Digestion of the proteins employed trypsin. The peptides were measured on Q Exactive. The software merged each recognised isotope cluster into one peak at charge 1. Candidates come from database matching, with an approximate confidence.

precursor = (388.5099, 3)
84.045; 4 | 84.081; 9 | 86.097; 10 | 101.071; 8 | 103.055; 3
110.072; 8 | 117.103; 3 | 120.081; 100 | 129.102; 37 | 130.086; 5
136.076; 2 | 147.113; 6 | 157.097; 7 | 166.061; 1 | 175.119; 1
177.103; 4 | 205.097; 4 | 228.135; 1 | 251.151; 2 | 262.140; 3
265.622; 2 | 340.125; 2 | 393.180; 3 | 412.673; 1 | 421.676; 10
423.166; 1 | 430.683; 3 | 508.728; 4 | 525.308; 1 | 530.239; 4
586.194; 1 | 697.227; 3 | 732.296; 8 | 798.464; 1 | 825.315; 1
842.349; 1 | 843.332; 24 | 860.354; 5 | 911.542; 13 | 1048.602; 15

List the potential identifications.
FGVQSDHMDK
How sure: confident

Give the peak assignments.
mz,ion
147.113,y1
262.140,y2
393.180,y3
530.239,y4
265.622,y4^2
732.296,y6
860.354,y7
430.683,y7^2
508.728,y9^2
205.097,b2
129.102,y1-H2O
130.086,y1-NH3
842.349,y7-H2O
843.332,y7-NH3
421.676,y7-H2O^2
177.103,a2
157.097,internal-GV
228.135,internal-VQ
340.125,internal-SDH
84.045,Imm-Q-NH3
84.081,Imm-K-NH3
101.071,Imm-Q
110.072,Imm-H
120.081,Imm-F

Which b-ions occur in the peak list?
b2.